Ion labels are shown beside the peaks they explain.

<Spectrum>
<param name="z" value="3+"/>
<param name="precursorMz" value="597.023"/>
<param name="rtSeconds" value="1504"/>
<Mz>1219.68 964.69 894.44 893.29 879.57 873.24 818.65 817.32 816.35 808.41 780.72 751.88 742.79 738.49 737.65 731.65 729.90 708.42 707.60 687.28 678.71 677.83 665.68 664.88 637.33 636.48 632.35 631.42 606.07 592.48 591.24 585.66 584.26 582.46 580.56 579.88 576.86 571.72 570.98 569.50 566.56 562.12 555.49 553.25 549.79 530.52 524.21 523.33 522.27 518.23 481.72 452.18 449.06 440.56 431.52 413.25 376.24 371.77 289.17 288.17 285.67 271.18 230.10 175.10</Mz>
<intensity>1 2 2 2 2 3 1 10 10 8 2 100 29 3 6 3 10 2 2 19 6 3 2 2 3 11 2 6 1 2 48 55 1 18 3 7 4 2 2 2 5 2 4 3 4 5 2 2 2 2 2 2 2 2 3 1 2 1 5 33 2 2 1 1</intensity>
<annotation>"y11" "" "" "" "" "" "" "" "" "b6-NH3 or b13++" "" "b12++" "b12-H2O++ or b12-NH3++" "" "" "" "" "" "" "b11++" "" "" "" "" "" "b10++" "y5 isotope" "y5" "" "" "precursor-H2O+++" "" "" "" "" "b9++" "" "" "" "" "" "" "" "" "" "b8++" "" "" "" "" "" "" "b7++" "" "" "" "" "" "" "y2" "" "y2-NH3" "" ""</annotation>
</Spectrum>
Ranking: {"(tmt)-ALRPGTAYVLTELR": "confident"}
Elemental formula: C78[13C]4H138N21[15N]O22
Bond coverage: 7 of 13
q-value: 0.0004
Taxon: Homo sapiens

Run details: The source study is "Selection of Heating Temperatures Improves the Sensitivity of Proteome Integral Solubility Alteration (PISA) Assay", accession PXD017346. Organism of origin: Homo sapiens. Sample conditions: material: cell line lysate. Protease: trypsin. Peptides were fragmented with CID and the spectra were recorded on Orbitrap Fusion. Fragment m/z values are accurate only to about 0.5.